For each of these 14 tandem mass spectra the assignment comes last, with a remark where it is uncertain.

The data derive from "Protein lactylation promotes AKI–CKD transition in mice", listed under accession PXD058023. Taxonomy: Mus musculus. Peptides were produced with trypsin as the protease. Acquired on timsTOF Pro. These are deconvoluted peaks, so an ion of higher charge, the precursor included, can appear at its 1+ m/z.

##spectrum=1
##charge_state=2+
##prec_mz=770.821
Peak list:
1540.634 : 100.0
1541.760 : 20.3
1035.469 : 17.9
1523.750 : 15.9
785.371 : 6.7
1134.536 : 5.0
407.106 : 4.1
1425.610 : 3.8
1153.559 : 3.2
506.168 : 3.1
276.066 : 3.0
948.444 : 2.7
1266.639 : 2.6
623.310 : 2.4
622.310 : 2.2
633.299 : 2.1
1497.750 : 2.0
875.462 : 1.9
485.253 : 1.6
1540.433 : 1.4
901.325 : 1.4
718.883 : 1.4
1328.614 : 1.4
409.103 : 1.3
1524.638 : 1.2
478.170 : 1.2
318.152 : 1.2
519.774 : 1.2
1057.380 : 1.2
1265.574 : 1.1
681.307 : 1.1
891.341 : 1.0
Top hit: DC(cam)MVSYYHFYR (prob. 0.99)
Modifications: carbamidomethylation on C2 | Backbone bonds with an ion: 8 of 10 | Protein: Sulfotransferase 1C2 (Sult1c2, Q9D939)
Peak identities:
485.253  y3+
622.310  y4+
785.371  y5+
948.444  y6+
1035.469  y7+
1134.536  y8+
1265.574  y9+
633.299  y9++
1425.610  y10+
276.066  b2+
407.106  b3+
506.168  b4+
901.325  b7-H2O+
1540.634  precursor+

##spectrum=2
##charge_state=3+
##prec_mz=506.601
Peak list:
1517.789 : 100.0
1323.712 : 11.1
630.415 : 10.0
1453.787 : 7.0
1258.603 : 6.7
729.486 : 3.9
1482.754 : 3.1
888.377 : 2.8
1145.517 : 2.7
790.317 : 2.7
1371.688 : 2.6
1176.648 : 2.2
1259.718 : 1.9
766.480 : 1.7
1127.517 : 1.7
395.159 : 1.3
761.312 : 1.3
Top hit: GHFYM(ox)HVGSLLLK (prob. 0.98)
Modifications: oxidation on M5 | Backbone bonds with an ion: 7 of 12 | Protein: E3 SUMO-protein ligase RanBP2 (Ranbp2, Q9ERU9)
Peak identities:
630.415  y6+
729.486  y7+
1176.648  y10+
1323.712  y11+
395.159  b6++
888.377  b7+
1145.517  b10+
1258.603  b11+
1371.688  b12+
1259.718  y11-CH4SO+
1127.517  b10-H2O+
1517.789  precursor+

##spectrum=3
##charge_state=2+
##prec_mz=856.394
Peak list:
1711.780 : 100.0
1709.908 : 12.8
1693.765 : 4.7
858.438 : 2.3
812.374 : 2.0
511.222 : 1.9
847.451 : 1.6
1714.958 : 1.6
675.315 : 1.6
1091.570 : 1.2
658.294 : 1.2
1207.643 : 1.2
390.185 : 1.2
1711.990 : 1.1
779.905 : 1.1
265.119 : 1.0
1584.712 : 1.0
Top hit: EYFAFIEHYYSSR (prob. 0.90)
Modifications: none | Backbone bonds with an ion: 4 of 12 | Protein: TBC1 domain family member 22A (Tbc1d22a, Q8R5A6)
Peak identities:
675.315  y5+
812.374  y6+
511.222  b4+
658.294  b5+
265.119  a2+
1711.780  precursor+

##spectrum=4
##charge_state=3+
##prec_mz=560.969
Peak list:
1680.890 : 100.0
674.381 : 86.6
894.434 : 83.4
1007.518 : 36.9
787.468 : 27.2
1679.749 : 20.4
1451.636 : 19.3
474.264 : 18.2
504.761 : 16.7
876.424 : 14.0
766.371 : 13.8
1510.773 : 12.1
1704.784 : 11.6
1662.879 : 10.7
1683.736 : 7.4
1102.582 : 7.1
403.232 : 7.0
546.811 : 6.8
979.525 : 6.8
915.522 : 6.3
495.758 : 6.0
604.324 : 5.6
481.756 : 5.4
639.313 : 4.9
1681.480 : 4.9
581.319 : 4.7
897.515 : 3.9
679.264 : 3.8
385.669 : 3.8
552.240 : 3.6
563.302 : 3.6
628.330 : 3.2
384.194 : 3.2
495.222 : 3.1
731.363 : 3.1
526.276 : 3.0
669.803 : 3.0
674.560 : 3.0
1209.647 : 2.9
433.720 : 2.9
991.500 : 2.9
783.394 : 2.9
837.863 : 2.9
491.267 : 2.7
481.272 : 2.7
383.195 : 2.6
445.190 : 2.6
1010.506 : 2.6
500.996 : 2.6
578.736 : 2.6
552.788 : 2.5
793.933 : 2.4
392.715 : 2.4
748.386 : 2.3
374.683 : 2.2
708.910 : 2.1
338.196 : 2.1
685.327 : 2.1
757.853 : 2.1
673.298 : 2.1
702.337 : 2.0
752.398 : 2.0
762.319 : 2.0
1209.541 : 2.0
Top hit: none found

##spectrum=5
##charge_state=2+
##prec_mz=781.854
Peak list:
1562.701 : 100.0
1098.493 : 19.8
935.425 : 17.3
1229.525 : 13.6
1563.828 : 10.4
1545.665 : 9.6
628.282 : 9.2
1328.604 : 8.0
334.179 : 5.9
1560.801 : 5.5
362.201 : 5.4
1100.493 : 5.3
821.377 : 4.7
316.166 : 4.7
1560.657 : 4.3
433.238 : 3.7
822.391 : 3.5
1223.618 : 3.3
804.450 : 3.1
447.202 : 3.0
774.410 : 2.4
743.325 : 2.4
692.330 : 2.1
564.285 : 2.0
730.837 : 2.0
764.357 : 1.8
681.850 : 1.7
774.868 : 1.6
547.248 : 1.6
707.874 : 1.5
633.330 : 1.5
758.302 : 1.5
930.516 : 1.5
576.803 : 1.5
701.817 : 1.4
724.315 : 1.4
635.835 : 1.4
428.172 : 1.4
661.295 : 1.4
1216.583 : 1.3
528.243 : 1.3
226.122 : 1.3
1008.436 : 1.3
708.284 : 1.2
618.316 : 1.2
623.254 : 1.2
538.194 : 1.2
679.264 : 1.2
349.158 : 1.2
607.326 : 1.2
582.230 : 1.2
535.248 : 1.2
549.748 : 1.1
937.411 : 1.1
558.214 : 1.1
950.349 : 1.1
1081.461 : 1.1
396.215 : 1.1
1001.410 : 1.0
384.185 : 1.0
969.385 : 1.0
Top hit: FSVMYNEQMASQK (prob. 0.99)
Modifications: none | Backbone bonds with an ion: 9 of 12 | Protein: UbiE1 (Tmt1a, Q1XG79)
Peak identities:
362.201  y3+
433.238  y4+
564.285  y5+
692.330  y6+
821.377  y7+
935.425  y8+
1098.493  y9+
549.748  y9++
1229.525  y10+
1328.604  y11+
334.179  b3+
628.282  b5+
547.248  y5-NH3+
1081.461  y9-NH3+
316.166  b3-H2O+
447.202  b4-H2O+
724.315  b6-H2O+
1562.701  precursor+
538.194  internal MYNE

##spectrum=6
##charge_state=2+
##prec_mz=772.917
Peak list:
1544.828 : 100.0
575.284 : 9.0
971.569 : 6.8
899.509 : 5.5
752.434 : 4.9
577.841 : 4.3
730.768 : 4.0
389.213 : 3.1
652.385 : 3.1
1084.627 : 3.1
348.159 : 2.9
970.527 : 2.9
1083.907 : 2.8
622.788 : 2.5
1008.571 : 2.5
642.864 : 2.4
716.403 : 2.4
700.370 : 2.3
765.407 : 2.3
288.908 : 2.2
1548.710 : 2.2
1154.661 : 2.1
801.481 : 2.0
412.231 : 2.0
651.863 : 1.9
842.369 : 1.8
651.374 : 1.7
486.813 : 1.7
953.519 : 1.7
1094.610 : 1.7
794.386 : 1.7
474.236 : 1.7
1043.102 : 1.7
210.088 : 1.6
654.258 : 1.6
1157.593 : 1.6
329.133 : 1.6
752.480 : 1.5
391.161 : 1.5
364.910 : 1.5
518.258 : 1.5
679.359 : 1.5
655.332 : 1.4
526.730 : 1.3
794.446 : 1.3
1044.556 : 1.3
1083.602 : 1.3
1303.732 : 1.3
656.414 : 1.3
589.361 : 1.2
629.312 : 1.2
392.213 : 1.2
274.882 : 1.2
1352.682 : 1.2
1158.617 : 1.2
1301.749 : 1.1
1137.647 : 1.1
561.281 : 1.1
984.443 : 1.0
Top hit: DQFALAFHLINQK (prob. 0.99)
Modifications: none | Backbone bonds with an ion: 6 of 12 | Protein: Epidermal growth factor receptor substrate 15 (Eps15, P42567)
Peak identities:
389.213  y3+
752.434  y6+
899.509  y7+
1154.661  y10+
577.841  y10++
1301.749  y11+
651.374  y11++
391.161  b3+
575.284  b5+
953.519  y8-NH3+
1137.647  y10-NH3+
642.864  y11-NH3++
1544.828  precursor+

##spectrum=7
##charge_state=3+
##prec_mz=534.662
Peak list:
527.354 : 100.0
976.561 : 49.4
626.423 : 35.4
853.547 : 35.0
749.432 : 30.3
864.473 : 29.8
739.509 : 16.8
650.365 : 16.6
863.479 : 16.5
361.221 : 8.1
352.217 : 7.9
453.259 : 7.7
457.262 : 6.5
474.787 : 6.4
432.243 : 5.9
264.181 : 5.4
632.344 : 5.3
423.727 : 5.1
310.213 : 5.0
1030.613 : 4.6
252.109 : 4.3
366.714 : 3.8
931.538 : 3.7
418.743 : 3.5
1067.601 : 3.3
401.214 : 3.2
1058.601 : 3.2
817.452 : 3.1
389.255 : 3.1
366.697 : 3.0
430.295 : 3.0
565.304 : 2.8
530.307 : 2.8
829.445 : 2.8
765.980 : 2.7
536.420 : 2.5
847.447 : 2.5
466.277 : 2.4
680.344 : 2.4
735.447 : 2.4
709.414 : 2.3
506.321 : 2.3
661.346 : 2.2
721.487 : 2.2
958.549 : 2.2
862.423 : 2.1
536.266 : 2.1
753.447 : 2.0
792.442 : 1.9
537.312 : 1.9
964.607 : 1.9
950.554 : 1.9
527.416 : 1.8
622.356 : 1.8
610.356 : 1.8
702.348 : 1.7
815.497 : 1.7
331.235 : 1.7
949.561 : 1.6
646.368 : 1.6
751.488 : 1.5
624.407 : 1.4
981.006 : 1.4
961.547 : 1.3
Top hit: SVKVIVGGKNFVNLK (prob. 0.35)
Peak identities:
976.561  y9+
527.354  b5+
264.181  b5++
626.423  b6+
1058.601  y10-NH3+
964.607  b10-H2O+

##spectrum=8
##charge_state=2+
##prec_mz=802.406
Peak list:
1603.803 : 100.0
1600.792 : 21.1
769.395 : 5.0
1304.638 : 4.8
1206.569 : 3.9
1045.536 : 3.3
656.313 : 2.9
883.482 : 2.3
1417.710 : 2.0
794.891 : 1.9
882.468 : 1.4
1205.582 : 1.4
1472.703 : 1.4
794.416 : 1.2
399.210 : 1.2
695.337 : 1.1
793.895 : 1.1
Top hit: WLVC(cam)YLLQESHR (prob. 0.90)
Modifications: carbamidomethylation on C4 | Backbone bonds with an ion: 7 of 11 | Protein: Peroxisomal acyl-coenzyme A oxidase 3 (Acox3, Q9EPL9)
Peak identities:
399.210  y3+
656.313  y5+
769.395  y6+
882.468  y7+
1045.536  y8+
1304.638  y10+
1417.710  y11+
1205.582  b9+
793.895  precursor-NH3++
1603.803  precursor+

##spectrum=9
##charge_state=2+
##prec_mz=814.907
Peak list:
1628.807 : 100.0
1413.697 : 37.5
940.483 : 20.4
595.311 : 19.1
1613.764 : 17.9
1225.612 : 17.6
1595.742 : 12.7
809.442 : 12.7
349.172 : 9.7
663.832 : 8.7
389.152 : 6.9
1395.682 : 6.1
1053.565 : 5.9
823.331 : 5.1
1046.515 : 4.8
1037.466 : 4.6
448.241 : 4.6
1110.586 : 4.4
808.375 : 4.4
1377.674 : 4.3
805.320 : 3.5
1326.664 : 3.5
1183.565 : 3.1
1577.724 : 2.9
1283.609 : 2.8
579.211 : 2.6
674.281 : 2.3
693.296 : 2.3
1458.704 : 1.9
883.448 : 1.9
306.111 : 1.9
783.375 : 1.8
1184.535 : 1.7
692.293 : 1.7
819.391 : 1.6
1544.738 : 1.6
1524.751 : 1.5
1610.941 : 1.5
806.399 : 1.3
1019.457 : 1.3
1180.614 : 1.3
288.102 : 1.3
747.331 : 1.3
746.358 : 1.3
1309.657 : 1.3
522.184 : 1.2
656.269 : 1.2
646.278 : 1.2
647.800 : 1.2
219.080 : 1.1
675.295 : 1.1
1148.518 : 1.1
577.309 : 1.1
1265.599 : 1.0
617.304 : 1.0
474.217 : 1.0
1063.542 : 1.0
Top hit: GIFQHYFGIMPYR (prob. 0.90)
Modifications: none | Backbone bonds with an ion: 5 of 12 | Protein: 2-acylglycerol O-acyltransferase 1 (Mogat1, Q91ZV4)
Peak identities:
883.448  y7+
1046.515  y8+
1183.565  y9+
1458.704  y11+
746.358  b6+
1063.542  b9+
647.800  y10-NH3++
806.399  precursor-NH3++
1628.807  precursor+

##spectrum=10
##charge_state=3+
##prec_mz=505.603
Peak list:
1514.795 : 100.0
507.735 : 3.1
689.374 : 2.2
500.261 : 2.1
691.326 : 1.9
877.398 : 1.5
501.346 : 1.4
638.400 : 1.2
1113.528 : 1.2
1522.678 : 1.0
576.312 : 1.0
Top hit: HNIYYWHVIAAK (prob. 0.90)
Modifications: none | Backbone bonds with an ion: 5 of 11 | Protein: Anoctamin-6 (Ano6, Q6P9J9)
Peak identities:
501.346  y5+
638.400  y6+
689.374  y11++
691.326  b5+
877.398  b6+
507.735  b7++
1113.528  b8+
1514.795  precursor+

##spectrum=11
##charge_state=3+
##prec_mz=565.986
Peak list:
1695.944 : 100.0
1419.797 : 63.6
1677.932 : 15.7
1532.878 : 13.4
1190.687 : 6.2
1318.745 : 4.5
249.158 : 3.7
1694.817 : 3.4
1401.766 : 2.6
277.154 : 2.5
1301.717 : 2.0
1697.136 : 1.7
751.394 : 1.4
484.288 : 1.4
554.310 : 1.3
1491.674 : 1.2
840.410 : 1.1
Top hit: YITDIVKLNAFDKR (prob. 0.60)
Peak identities:
1318.745  y11+
1419.797  y12+
1532.878  y13+
277.154  b2+
1301.717  y11-NH3+
1401.766  y12-H2O+
249.158  a2+
1695.944  precursor+

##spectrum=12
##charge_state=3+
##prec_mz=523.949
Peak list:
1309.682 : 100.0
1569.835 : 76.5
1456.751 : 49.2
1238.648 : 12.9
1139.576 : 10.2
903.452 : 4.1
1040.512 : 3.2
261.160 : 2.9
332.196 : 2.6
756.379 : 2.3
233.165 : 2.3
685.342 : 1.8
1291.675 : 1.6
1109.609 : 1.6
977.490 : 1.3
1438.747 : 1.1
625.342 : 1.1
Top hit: LFAVVHFASHQWK (prob. 0.99)
Modifications: none | Backbone bonds with an ion: 8 of 12 | Protein: Large ribosomal subunit protein bL21m (Mrpl21, Q9D1N9)
Peak identities:
685.342  y5+
756.379  y6+
903.452  y7+
1040.512  y8+
1139.576  y9+
1238.648  y10+
1309.682  y11+
1456.751  y12+
261.160  b2+
332.196  b3+
1291.675  y11-H2O+
1438.747  y12-H2O+
233.165  a2+
1569.835  precursor+

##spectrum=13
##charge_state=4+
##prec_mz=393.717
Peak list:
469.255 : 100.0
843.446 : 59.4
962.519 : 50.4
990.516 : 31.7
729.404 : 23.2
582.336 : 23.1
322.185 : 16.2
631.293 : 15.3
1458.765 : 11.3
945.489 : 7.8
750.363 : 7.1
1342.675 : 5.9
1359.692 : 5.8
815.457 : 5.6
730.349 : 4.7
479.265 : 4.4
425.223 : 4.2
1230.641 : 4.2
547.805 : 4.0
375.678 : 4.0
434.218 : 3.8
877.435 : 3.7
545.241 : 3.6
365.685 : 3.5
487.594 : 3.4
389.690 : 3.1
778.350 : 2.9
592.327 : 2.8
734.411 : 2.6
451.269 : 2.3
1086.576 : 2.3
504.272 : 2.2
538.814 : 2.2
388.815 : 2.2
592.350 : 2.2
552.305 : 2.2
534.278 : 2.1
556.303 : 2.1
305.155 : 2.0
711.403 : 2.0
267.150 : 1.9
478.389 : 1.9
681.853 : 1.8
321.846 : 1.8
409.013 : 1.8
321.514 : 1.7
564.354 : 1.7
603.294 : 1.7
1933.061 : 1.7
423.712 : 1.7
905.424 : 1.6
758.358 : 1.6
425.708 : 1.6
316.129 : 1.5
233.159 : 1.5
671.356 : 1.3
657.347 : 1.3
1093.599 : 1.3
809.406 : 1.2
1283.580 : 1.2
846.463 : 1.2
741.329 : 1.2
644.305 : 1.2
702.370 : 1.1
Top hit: LVEHLHNFIFFR (prob. 0.99)
Modifications: none | Backbone bonds with an ion: 10 of 11 | Protein: ATP-binding cassette sub-family D member 3 (Abcd3, P55096)
Peak identities:
322.185  y2+
469.255  y3+
582.336  y4+
1093.599  y8+
1230.641  y9+
1359.692  y10+
1458.765  y11+
479.265  b4+
592.350  b5+
729.404  b6+
843.446  b7+
990.516  b8+
552.305  b9++
1342.675  y10-NH3+
671.356  y10-H2O++
711.403  b6-H2O+
1086.576  b9-NH3+
451.269  a4+
564.354  a5+
815.457  a7+
962.519  a8+

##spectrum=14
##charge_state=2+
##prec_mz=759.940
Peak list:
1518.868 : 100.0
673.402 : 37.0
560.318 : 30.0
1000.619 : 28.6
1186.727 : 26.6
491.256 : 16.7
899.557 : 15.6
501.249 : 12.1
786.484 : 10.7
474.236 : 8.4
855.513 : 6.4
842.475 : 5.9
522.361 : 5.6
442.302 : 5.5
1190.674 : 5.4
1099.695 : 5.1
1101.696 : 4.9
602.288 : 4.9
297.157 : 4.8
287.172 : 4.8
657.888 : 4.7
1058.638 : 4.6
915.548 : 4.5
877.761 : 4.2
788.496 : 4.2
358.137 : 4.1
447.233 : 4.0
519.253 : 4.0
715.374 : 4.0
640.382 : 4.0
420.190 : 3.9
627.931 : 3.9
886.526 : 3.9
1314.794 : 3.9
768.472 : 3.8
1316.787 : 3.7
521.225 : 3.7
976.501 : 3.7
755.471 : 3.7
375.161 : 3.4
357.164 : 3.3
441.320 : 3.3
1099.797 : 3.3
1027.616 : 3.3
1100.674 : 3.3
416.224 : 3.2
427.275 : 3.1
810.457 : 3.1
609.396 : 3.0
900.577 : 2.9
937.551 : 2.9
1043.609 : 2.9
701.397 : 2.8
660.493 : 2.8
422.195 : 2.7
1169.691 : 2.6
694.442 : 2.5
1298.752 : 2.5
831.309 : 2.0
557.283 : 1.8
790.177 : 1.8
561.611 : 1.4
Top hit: GFQSVTLLLLHYK (prob. 0.99)
Modifications: none | Backbone bonds with an ion: 9 of 12 | Protein: Ankyrin repeat domain-containing protein 27 (Ankrd27, Q3UMR0)
Peak identities:
447.233  y3+
560.318  y4+
673.402  y5+
786.484  y6+
899.557  y7+
1000.619  y8+
1099.695  y9+
1186.727  y10+
1314.794  y11+
657.888  y11++
420.190  b4+
519.253  b5+
1169.691  y10-NH3+
501.249  b5-H2O+
602.288  b6-H2O+
715.374  b7-H2O+
1518.868  precursor+